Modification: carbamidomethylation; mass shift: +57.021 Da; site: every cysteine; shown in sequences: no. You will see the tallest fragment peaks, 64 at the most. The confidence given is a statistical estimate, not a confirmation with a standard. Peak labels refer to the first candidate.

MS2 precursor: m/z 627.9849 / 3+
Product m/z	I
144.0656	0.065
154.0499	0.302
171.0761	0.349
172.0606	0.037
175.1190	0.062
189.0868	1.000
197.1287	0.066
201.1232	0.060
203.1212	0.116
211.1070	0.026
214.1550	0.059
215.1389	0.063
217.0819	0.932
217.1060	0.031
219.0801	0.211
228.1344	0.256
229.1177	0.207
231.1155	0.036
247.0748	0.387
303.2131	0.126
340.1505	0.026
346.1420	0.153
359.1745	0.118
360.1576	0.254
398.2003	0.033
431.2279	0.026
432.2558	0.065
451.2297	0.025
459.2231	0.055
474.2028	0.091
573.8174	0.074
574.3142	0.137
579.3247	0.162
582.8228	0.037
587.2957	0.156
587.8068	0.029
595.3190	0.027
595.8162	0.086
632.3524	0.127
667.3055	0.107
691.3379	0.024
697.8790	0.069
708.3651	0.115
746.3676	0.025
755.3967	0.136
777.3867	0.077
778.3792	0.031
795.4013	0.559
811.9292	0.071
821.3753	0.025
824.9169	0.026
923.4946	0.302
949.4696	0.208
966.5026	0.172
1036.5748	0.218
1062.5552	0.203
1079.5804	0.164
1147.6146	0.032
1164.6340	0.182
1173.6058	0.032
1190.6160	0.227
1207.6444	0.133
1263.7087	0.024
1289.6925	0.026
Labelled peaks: none
Suggested sequence: unidentified
Observed mass: 1880.933 Da

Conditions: The sample comes from Dreissena polymorpha. Protease for the digest: trypsin. The data come from Q Exactive HF.